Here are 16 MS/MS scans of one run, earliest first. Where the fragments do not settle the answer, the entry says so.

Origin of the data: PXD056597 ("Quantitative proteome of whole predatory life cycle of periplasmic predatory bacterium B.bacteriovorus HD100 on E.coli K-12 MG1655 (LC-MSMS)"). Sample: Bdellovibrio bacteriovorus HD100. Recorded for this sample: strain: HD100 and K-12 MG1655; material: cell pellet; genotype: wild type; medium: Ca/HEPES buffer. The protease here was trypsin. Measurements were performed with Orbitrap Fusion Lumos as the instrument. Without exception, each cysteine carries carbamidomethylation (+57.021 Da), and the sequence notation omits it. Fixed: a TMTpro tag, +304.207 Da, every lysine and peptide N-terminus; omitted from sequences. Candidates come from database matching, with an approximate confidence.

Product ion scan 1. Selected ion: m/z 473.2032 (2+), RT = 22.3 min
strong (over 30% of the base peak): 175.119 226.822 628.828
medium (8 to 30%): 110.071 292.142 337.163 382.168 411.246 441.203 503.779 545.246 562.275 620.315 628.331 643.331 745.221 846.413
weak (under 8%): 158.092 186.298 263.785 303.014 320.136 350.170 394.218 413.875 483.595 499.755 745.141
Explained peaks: no assignments
Best hit: no confident match

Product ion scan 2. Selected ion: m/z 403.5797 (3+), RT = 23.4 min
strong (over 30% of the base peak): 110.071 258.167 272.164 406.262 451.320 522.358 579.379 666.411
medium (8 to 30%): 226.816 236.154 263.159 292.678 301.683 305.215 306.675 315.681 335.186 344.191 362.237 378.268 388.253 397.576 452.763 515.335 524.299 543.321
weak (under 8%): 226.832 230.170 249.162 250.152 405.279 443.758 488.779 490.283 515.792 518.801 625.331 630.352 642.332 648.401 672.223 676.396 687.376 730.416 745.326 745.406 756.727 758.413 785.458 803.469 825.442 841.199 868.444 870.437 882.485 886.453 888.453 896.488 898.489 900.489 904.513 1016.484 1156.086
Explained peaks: no assignments
Best hit: unidentified

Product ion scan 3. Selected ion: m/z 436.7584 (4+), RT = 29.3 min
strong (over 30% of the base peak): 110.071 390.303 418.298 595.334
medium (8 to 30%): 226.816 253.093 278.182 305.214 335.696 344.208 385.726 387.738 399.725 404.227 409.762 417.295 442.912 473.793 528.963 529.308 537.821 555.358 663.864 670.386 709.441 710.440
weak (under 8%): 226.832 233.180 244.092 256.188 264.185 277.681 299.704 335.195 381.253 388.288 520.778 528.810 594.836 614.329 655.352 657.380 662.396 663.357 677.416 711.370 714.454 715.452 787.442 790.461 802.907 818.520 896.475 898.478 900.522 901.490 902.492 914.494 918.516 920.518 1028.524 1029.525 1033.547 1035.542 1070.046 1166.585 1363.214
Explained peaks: 381.253 y4^2 | 818.520 y5 | 409.762 y5^2 | 473.793 y6^2 | 537.821 y7^2 | 595.334 y8^2 | 663.864 y9^2 | 442.912 y9^3 | 418.298 b1 | 555.358 b2 | 278.182 b2^2 | 670.386 b3 | 335.696 b3^2 | 399.725 b4^2 | 520.778 b7^2 | 529.308 y7-17^2 | 655.352 y9-17^2 | 390.303 a1 | 244.092 internal-DQ | 253.093 internal-HD | 110.071 imm. H | 305.214 whole tag
Best hit: IHDQQGGPKR (99%)

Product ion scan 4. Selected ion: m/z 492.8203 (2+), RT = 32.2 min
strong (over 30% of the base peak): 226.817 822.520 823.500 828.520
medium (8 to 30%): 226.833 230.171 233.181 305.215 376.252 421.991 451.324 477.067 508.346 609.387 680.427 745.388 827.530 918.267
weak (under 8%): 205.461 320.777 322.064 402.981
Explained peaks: no assignments
Best hit: not identified

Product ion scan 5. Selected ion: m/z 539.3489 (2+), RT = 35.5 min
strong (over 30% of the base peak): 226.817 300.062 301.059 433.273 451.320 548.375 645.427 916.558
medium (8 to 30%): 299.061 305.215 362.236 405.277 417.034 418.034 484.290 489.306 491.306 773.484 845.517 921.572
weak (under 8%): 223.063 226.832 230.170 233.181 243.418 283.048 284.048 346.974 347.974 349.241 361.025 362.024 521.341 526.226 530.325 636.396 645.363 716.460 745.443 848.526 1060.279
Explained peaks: no assignments
Best hit: no reliable match

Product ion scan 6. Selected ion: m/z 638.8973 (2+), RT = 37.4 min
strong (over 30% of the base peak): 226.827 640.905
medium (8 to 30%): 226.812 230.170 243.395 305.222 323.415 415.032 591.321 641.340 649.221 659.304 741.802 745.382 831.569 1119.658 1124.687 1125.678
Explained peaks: no assignments
Best hit: no confident match

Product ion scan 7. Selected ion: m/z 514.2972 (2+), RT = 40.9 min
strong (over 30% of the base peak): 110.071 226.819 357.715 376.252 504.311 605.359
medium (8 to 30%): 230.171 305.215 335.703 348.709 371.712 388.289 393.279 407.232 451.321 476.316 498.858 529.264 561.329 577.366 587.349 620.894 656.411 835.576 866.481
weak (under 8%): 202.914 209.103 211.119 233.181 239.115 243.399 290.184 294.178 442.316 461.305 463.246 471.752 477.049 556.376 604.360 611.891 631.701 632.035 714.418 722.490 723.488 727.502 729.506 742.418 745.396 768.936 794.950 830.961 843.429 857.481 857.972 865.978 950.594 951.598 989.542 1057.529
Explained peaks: no assignments
Best hit: not identified

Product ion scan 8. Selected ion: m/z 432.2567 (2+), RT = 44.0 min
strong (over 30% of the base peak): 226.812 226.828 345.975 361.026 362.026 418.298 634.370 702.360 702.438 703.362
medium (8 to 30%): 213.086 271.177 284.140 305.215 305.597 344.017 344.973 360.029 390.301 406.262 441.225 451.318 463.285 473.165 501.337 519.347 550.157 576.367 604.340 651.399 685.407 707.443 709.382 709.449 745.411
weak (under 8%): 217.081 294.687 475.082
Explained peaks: no assignments
Best hit: no confident match

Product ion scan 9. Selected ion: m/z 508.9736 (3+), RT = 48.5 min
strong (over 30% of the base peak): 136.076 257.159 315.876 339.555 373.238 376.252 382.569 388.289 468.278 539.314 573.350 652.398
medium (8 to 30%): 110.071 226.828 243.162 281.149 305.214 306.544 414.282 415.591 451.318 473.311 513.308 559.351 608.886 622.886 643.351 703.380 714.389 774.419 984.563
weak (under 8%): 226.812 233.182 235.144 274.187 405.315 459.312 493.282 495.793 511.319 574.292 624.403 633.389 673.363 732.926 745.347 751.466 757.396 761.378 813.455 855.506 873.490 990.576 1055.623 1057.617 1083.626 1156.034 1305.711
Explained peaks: 281.149 y2 | 376.252 b1 | 513.308 b2 | 257.159 b2^2 | 473.311 b3^2 | 573.350 b5^2 | 622.886 b6^2 | 633.389 internal-KAE | 110.071 imm. H | 136.076 imm. Y | 305.214 whole tag
Best hit: AHKAEVYV (50%)

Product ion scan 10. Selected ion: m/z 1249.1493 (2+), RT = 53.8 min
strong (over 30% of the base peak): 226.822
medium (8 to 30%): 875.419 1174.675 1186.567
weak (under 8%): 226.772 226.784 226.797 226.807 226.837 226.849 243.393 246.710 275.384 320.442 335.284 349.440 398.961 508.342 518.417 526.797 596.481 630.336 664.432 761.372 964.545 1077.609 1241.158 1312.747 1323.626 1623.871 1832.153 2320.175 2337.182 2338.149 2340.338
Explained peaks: 508.342 y2 | 664.432 y4 | 964.545 y8 | 1174.675 y10 | 630.336 b3 | 761.372 b4 | 875.419 b5 | 1186.567 b8 | 1323.626 b9
Best hit: GMHMNPVDHPLGGGEGVGK (99%)

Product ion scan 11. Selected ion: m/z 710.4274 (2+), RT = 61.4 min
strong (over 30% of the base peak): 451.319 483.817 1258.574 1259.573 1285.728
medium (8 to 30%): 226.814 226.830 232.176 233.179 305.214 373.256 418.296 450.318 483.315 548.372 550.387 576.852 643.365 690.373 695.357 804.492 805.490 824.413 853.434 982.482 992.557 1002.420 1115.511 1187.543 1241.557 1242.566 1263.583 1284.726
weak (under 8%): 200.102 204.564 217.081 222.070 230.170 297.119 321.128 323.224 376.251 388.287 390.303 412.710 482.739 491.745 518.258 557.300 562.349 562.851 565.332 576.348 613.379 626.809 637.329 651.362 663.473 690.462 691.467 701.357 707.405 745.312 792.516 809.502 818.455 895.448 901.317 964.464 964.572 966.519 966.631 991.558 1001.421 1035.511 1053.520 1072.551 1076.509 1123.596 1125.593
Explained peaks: no assignments
Best hit: no peptide assigned
Some peaks fit a peptide that may have been co-isolated: M[Oxidation]LSGDASAQASELVK (3+, m/z 711.06): 451.319 y1 | 550.387 y2 | 565.332 b2 | 663.473 y3 | 792.516 y4 | 824.413 b5 | 895.448 b6 | 982.482 b7 | 1053.520 b8

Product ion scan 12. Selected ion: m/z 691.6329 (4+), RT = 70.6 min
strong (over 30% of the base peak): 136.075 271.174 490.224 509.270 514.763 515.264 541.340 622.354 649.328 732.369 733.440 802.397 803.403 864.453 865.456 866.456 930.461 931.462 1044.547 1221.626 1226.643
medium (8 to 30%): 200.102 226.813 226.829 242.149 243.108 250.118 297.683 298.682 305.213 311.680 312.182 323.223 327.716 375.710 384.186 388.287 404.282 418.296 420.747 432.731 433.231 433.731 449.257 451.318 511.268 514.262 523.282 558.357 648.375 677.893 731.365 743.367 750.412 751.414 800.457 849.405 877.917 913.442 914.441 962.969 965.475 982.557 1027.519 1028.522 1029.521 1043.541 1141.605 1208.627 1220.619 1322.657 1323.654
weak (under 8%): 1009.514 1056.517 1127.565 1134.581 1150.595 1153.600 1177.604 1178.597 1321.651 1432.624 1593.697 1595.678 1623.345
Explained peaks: no assignments
Best hit: none found
Some peaks fit a peptide that may have been co-isolated: M[Oxidation]GLQNYLQAQIREEG (3+, m/z 690.69): 490.224 y4 | 509.270 b2 | 622.354 b3 | 731.365 y6 | 750.412 b4 | 864.453 b5 | 930.461 y8 | 1027.519 b6 | 1043.541 y9

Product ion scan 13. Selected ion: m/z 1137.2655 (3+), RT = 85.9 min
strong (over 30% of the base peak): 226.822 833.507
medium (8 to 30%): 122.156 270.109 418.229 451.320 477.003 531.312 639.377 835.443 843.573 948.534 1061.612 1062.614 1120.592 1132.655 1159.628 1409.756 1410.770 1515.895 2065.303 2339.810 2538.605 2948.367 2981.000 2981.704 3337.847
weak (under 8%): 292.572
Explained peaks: 451.320 y1 | 833.507 y5 | 1159.628 y9 | 835.443 b5 | 948.534 b6 | 1061.612 b7 | 1132.655 b8 | 1409.756 b10 | 270.109 internal-PDG | 1062.614 b7 13C | 1410.770 b10 13C
Best hit: SSVQEILAYNPDGIMLTNGPGDPADVK (90%)

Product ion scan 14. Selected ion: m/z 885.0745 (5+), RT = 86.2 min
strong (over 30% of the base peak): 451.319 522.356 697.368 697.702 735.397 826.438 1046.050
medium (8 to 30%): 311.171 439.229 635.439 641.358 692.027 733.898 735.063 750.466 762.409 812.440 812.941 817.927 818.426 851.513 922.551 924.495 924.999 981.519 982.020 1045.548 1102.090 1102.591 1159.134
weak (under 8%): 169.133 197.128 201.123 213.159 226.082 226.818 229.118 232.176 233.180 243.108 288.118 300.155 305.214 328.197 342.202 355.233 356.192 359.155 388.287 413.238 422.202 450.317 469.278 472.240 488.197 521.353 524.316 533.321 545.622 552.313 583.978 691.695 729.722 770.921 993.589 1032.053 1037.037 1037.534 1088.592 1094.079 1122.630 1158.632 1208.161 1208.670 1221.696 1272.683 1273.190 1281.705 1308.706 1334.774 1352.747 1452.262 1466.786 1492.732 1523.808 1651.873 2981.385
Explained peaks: no assignments
Best hit: no confident match
Some peaks fit a peptide that may have been co-isolated: RLVTYQTDANGQPVNQILVEAATDIAK (4+, m/z 884.99): 451.319 y1 | 522.356 y2 | 635.439 y3 | 750.466 y4 | 851.513 y5 | 922.551 y6 | 993.589 y7 | 1122.630 y8 | 1221.696 y9 | 1281.705 b8 | 1352.747 b9 | 1466.786 b10 | 1523.808 b11 | 1651.873 b12

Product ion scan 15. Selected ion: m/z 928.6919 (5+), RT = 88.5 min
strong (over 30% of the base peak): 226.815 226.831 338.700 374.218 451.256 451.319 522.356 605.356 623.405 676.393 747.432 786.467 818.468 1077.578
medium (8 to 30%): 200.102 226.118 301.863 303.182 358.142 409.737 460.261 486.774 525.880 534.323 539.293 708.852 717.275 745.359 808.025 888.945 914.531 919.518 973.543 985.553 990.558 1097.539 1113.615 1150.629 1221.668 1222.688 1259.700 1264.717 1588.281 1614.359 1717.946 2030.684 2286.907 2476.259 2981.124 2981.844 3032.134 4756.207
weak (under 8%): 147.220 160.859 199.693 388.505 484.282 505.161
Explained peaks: 451.319 y1 | 522.356 y2 | 623.405 y3 | 786.467 y4 | 914.531 y5 | 985.553 y6 | 1113.615 y8 | 1259.700 y19^2 | 534.323 b2 | 605.356 b3 | 676.393 b4 | 747.432 b5 | 818.468 b6 | 919.518 b7 | 990.558 b8 | 1077.578 b9 | 484.282 y6-18^2 | 973.543 b8-17 | 200.102 internal-QA | 358.142 internal-PME | 717.275 internal-PMETEE
Best hit: TQAAAATASPMETEESLQAAFDKDGVLALGAAQYTAK (90%)

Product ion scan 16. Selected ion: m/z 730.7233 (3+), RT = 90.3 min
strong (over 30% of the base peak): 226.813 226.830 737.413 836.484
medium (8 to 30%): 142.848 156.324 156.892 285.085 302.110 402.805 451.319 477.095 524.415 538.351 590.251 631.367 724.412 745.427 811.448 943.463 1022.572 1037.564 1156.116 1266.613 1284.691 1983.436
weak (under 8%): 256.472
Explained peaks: 451.319 y1 | 538.351 y2 | 724.412 y4 | 811.448 y5 | 737.413 b4 | 836.484 b5 | 1022.572 b6 | 1266.613 b8
Best hit: VFGEVWDELSGESK (99%)